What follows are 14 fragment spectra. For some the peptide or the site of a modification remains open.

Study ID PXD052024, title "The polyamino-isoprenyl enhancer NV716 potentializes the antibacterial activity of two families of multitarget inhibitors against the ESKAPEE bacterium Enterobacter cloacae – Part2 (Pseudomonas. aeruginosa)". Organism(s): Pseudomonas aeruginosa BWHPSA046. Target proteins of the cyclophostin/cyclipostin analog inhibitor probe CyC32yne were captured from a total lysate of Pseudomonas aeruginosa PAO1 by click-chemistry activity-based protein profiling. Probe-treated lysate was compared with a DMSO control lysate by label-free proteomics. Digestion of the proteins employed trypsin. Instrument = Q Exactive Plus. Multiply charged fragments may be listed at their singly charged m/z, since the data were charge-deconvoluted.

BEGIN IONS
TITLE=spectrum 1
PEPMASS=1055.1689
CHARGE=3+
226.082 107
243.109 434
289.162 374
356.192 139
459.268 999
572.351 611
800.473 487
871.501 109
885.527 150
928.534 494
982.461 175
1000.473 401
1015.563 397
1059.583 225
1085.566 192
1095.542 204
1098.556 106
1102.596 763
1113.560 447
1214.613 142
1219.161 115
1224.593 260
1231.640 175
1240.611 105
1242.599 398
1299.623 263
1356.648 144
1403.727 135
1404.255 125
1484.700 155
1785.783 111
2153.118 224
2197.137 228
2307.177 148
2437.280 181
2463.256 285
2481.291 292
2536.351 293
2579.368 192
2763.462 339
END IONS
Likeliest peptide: not identified
Measured neutral mass: 3162.485 Da

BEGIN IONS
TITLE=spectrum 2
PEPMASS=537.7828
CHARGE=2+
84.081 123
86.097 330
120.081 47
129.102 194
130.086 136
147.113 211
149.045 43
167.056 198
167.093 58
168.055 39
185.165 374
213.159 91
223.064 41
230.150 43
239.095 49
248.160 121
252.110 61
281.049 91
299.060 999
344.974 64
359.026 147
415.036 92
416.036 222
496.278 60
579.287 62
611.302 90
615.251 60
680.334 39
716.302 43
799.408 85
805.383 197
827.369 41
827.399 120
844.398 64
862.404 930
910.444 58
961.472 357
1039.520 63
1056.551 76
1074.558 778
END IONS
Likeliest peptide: LVGC[Carbamidomethyl]SPSQVK
Chance of being right: 75%
Measured neutral mass: 1073.551 Da
Explained peaks: 84.081 [imm K-NH3]; 86.097 [imm L/I]; 129.102 [y1-H2O]; 130.086 [y1-NH3]; 147.113 [y1]; 185.165 [a2]; 213.159 [b2]; 805.383 [y7]; 844.398 [y8-H2O]; 862.404 [y8]; 910.444 [b9-H2O]; 961.472 [y9]; 1074.558 [precursor]

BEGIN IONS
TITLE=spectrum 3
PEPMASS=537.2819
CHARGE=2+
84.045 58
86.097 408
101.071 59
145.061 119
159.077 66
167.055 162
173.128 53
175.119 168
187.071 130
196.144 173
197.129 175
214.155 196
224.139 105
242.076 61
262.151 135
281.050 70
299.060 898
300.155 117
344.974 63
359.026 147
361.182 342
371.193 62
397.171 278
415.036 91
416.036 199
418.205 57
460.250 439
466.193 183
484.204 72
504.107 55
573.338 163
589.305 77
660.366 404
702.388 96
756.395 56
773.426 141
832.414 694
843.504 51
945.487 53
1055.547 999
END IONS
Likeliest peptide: QLDGVLSS[Formyl]AR
Chance of being right: 85%
Elemental formula: C44H76N14O17
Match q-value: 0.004
Measured neutral mass: 1072.549 Da
Explained peaks: 84.045 [imm Q-NH3]; 86.097 [imm L/I]; 101.071 [a1]; 175.119 [y1]; 214.155 [a2]; 224.139 [b2-H2O]; 361.182 [y3]; 397.171 [b4-NH3]; 660.366 [y6]; 832.414 [y8]

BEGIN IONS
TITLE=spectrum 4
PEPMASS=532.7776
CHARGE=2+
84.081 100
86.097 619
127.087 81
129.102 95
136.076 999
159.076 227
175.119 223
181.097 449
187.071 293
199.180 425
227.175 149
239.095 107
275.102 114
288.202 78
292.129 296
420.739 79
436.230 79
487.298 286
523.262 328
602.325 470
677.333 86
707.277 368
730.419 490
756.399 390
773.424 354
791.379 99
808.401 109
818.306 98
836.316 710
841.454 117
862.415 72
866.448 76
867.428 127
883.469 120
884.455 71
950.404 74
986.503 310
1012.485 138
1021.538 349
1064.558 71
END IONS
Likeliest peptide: YQK[Carbamyl]DAQIR
Chance of being right: 90%
Elemental formula: C45H73N15O15
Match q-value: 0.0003
Measured neutral mass: 1063.541 Da
Explained peaks: 86.097 [imm L/I]; 136.076 [imm Y]; 159.076 [internal-DA-CO]; 175.119 [y1]; 187.071 [internal-DA]; 275.102 [b2-NH3]; 288.202 [y2]; 292.129 [b2]; 487.298 [y4]; 602.325 [y5]; 756.399 [y6-NH3]; 773.424 [y6]; 883.469 [y7-H2O]; 884.455 [y7-NH3]

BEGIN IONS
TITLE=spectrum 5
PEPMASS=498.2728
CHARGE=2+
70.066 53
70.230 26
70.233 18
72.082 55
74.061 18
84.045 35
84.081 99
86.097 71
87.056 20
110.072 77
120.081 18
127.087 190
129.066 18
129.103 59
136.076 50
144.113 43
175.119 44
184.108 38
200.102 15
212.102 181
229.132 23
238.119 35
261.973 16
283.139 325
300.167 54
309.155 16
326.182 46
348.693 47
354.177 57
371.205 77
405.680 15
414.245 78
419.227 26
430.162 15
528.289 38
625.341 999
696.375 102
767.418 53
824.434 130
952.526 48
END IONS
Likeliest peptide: K[Carbamyl]GAAPNPAAR
Chance of being right: 75%
Competing matches: [Carbamyl]-KGAAPNPAAR (10%)
The site of the modification is ambiguous.
Measured neutral mass: 994.531 Da
Explained peaks (top candidate): 70.066 [imm P]; 87.056 [imm N]; 129.066 [internal-GA]; 144.113 [a1]; 175.119 [y1]; 200.102 [internal-GAA]; 212.102 [b2-NH3]; 229.132 [b2]; 283.139 [b3-NH3]; 300.167 [b3]; 309.155 [internal-PNP]; 348.693 [y7(2+)]; 354.177 [b4-NH3]; 371.205 [b4]; 414.245 [y4]; 528.289 [y5]; 625.341 [y6]; 696.375 [y7]; 767.418 [y8]; 824.434 [y9]

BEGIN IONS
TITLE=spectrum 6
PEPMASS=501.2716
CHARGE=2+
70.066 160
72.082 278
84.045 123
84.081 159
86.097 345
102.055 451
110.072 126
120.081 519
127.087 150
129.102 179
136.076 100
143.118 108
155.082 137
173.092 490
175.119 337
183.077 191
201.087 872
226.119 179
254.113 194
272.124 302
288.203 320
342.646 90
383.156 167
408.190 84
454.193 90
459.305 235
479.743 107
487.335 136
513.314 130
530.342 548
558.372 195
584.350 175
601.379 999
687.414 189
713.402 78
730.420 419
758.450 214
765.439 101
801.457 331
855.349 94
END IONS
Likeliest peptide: EAAEAAK[Carbamyl]LR
Chance of being right: 90%
Elemental formula: C41H72N14O15
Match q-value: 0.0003
Measured neutral mass: 1000.529 Da
Explained peaks: 84.045 [imm E-H2O]; 86.097 [imm L/I]; 102.055 [a1]; 173.092 [a2]; 175.119 [y1]; 183.077 [b2-H2O]; 201.087 [b2]; 254.113 [b3-H2O]; 272.124 [b3]; 288.203 [y2]; 383.156 [b4-H2O]; 454.193 [b5-H2O]; 459.305 [y3]; 513.314 [y4-NH3]; 530.342 [y4]; 584.350 [y5-NH3]; 601.379 [y5]; 730.420 [y6]; 801.457 [y7]

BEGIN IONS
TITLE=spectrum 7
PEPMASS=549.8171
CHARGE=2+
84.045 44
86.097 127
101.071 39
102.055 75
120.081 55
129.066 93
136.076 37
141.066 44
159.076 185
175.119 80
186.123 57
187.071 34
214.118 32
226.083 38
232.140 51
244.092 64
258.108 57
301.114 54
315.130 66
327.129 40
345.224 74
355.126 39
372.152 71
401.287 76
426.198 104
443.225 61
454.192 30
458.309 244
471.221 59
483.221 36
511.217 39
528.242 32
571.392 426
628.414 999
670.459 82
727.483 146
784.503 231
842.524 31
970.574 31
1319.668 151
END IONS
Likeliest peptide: no reliable match
Measured neutral mass: 1097.620 Da

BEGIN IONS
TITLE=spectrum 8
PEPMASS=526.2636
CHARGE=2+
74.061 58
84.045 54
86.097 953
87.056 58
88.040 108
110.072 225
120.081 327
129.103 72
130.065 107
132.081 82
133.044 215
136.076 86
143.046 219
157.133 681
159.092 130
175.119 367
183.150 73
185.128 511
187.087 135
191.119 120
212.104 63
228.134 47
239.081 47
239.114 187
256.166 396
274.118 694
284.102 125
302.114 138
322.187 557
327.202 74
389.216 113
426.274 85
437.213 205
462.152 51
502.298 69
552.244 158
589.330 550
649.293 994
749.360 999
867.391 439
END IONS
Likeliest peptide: AIAFPN[Deamidated]DFR
Chance of being right: 99%
Elemental formula: C49H70N12O14
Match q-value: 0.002
Measured neutral mass: 1050.513 Da
Explained peaks: 86.097 [imm L/I]; 88.040 [imm D]; 120.081 [imm F]; 157.133 [a2]; 175.119 [y1]; 185.128 [b2]; 256.166 [b3]; 322.187 [y2]; 437.213 [y3]; 552.244 [y4]; 649.293 [y5]; 867.391 [y7]

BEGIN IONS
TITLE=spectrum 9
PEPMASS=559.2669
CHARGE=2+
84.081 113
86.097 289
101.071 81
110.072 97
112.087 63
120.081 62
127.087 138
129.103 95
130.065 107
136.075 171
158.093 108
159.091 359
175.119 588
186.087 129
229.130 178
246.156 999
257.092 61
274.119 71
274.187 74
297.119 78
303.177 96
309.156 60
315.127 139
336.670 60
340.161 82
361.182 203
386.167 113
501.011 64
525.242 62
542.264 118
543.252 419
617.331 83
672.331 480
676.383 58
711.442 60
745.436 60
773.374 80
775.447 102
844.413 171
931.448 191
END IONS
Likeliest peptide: WSATPVDE[Carbamidomethyl]R
Chance of being right: 75%
Measured neutral mass: 1116.519 Da
Explained peaks: 112.087 [imm R-NH3]; 158.093 [y1-NH3]; 159.091 [imm W]; 175.119 [y1]; 274.119 [b2]; 336.670 [y5(2+)]; 361.182 [y2]; 525.242 [b5-H2O]; 543.252 [b5]; 672.331 [y5]; 773.374 [y6]; 844.413 [y7]; 931.448 [y8]

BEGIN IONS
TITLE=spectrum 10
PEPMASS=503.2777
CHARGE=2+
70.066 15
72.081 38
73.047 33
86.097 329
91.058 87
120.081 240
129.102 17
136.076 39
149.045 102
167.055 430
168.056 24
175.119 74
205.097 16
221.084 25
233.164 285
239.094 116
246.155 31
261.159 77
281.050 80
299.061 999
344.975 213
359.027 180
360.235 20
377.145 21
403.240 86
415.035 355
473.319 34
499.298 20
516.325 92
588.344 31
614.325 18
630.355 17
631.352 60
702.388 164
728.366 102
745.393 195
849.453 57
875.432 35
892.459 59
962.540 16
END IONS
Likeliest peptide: LFNDLGK[Carbamyl]R
Chance of being right: 90%
Elemental formula: C44H72N14O13
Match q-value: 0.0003
Measured neutral mass: 1004.541 Da
Explained peaks: 86.097 [imm L/I]; 120.081 [imm F]; 175.119 [y1]; 233.164 [a2]; 261.159 [b2]; 377.145 [internal-FND]; 403.240 [y3]; 499.298 [y4-NH3]; 516.325 [y4]; 614.325 [y5-NH3]; 631.352 [y5]; 728.366 [y6-NH3]; 745.393 [y6]; 875.432 [y7-NH3]; 892.459 [y7]

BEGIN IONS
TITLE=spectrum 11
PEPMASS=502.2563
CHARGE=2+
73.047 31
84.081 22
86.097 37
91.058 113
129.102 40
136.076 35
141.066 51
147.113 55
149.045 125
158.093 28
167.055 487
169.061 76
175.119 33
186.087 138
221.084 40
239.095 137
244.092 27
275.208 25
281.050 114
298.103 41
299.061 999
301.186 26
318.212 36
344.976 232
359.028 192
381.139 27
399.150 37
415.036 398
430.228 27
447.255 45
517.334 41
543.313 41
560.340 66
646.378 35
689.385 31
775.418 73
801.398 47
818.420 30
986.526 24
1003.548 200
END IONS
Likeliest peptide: ANEEIEK[Carbamyl]K
Chance of being right: 90%
Elemental formula: C41H70N12O17
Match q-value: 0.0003
Measured neutral mass: 1002.498 Da
Explained peaks: 84.081 [imm K-NH3]; 86.097 [imm L/I]; 129.102 [y1-H2O]; 147.113 [y1]; 158.093 [a2]; 169.061 [b2-NH3]; 186.087 [b2]; 298.103 [b3-NH3]; 301.186 [y2-NH3]; 318.212 [y2]; 430.228 [y3-NH3]; 447.255 [y3]; 543.313 [y4-NH3]; 560.340 [y4]; 689.385 [y5]; 801.398 [y6-NH3]; 818.420 [y6]

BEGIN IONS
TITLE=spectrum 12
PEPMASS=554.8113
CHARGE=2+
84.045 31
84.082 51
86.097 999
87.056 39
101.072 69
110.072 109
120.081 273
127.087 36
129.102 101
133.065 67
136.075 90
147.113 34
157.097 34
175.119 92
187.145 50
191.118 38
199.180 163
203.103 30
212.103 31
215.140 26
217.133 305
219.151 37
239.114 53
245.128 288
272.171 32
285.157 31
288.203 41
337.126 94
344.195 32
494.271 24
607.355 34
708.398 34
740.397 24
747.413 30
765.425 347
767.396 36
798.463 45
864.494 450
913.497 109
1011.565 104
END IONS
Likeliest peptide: PFVGTLTFAR
Chance of being right: 99%
Elemental formula: C53H81N13O13
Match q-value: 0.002
Measured neutral mass: 1107.608 Da
Explained peaks: 86.097 [imm L/I]; 120.081 [imm F]; 129.102 [internal-VG-CO]; 157.097 [internal-VG]; 175.119 [y1]; 187.145 [internal-TL-CO]; 215.140 [internal-TL]; 217.133 [a2]; 245.128 [b2]; 344.195 [b3]; 494.271 [y4]; 607.355 [y5]; 708.398 [y6]; 747.413 [y7-H2O]; 765.425 [y7]; 864.494 [y8]; 1011.565 [y9]

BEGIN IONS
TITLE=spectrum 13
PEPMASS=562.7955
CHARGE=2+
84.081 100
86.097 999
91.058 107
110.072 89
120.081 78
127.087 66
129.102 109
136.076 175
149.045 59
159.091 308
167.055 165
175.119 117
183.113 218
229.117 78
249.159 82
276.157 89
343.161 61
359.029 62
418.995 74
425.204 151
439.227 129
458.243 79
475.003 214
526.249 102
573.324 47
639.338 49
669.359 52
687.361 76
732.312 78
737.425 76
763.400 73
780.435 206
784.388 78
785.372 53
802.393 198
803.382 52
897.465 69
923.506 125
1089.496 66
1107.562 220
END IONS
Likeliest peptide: ASWGLK[Carbamyl]YTR
Chance of being right: 25%
Competing matches: [Carbamyl]-ASWGLKYTR (10%)
The site of the modification is ambiguous.
Measured neutral mass: 1123.576 Da
Explained peaks (top candidate): 86.097 [imm L/I]; 136.076 [imm Y]; 159.091 [imm W]; 175.119 [y1]; 439.227 [y3]; 763.400 [y6-NH3]; 780.435 [y6]

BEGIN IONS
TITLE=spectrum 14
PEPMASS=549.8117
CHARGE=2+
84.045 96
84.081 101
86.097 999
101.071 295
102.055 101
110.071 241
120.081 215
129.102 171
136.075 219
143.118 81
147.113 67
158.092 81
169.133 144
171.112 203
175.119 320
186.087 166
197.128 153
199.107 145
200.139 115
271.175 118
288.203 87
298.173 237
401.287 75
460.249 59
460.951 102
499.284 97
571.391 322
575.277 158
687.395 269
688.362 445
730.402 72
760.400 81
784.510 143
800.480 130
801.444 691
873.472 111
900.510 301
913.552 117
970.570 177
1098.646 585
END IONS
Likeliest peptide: TPVLLDE[Carbamidomethyl]VR
Chance of being right: 70%
Measured neutral mass: 1097.609 Da
Explained peaks: 86.097 [imm L/I]; 158.092 [y1-NH3]; 169.133 [internal-PV-CO]; 171.112 [a2]; 175.119 [y1]; 197.128 [internal-PV]; 199.107 [b2]; 298.173 [b3]; 460.249 [y3]; 499.284 [y8(2+)]; 575.277 [y4]; 688.362 [y5]; 801.444 [y6]; 900.510 [y7]